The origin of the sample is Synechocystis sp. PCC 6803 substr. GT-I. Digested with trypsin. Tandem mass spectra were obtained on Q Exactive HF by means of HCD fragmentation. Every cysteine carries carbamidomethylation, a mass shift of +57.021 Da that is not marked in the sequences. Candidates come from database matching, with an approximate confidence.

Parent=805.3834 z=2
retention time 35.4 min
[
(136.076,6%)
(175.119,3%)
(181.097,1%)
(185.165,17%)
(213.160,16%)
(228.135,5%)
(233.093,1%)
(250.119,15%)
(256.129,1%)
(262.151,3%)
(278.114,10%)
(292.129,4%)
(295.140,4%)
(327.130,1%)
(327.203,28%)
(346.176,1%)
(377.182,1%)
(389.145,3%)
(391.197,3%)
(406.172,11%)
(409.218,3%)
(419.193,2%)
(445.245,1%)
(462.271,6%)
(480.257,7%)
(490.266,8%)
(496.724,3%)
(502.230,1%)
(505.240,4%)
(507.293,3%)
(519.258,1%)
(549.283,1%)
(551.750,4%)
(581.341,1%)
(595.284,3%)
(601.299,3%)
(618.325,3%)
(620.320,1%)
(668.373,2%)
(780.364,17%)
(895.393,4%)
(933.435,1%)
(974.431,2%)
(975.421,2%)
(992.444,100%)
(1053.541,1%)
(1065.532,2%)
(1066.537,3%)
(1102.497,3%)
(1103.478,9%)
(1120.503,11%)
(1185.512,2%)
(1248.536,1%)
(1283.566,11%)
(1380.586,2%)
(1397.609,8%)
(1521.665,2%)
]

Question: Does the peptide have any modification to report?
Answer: The answer is no.

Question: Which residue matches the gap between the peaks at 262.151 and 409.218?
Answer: The difference is 147.067, which corresponds to phenylalanine (F), residue mass 147.068.

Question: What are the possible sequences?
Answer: VINYQPDGQDAFSR, 99%

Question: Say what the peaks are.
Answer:
- 992.444: y9
- 327.203: b3
- 780.364: y7
- 185.165: a2
- 213.160: b2
- 250.119: internal NY-CO
- 406.172: internal NYQ
- 1120.503: y10
- 1283.566: y11
- 278.114: internal NY
- 1103.478: y10-NH3
- 1397.609: y12
- 490.266: b4
- 480.257: y4
- 136.076: imm Y
- 462.271: a4
- 228.135: internal IN
- 292.129: internal YQ
- 895.393: y8
- 551.750: y10-H2O++
- 1102.497: y10-H2O
- 262.151: y2
- 601.299: b5-NH3
- 391.197: internal INY
- 618.325: b5
- 496.724: y9++
- 595.284: y5
- 175.119: y1
- 409.218: y3
- 975.421: y9-NH3
- 974.431: y9-H2O
- 1380.586: y12-NH3
- 519.258: internal INYQ